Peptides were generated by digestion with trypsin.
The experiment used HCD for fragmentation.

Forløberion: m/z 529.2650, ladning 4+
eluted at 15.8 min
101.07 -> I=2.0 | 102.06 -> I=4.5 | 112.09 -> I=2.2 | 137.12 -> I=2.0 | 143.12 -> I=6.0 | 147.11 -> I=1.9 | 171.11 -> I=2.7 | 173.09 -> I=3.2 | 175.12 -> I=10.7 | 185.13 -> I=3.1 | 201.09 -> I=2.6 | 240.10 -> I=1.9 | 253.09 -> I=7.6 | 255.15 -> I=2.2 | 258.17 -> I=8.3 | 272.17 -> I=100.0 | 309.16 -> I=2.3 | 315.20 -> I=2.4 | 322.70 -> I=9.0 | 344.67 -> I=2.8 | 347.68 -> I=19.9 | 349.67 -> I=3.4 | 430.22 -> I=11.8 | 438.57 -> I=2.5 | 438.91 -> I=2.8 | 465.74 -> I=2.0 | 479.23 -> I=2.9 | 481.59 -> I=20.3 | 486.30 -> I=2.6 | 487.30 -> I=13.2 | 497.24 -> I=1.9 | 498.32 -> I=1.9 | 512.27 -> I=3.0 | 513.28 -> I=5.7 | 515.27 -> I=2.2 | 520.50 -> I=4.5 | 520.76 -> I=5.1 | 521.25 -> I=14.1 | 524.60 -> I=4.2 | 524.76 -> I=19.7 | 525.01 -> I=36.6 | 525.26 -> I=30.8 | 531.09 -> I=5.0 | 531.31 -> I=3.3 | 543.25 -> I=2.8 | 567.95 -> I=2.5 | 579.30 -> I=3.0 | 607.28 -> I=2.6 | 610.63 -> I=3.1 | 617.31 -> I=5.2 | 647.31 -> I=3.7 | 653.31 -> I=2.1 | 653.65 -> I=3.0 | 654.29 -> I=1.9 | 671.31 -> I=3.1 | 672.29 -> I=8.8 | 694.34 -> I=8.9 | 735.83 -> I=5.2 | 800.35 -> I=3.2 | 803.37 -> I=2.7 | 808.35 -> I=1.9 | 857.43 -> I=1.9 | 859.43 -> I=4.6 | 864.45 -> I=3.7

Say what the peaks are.
| m/z | ion |
|---|---|
| 175.12 | y1+ +R |
| 258.17 | y4++ +ALR |
| 322.70 | y5++ +E |
| 515.27 | y8++ +QQE |
| 579.30 | y9++ +Q |
| 438.57 | y10+++ +R |
| 481.59 | y11+++ +E |
| 524.60 | y12+++ +E |
| 610.63 | y14+++ +EE |
| 543.25 | b4+ |
| 672.29 | b5+ +E |
| 479.23 | b7++ +ER |
| 607.28 | b9++ +QQ |
| 671.31 | b10++ +Q |
| 735.83 | b11++ +E |
| 800.35 | b12++ +E |
| 647.31 | b15+++ +ALR |
| 498.32 | y4-NH3+ |
| 654.29 | b5-H2O+ |
| 101.07 | a1+ |
| 524.76 | precursor-H2O++++ |
| 525.01 | precursor-NH3++++ |
| 102.06 | imm(E) |
| 112.09 | imm(R-NH3) |
| 438.91 | y10+++ iso1 |
| 525.26 | precursor-NH3++++ iso1 |

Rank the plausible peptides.
QREEEERQQQEEALRR [firm, 99%]

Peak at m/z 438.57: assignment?
mz=438.57; ion=y10+++; description=the last 10 residues (RQQQEEALRR), charge 3+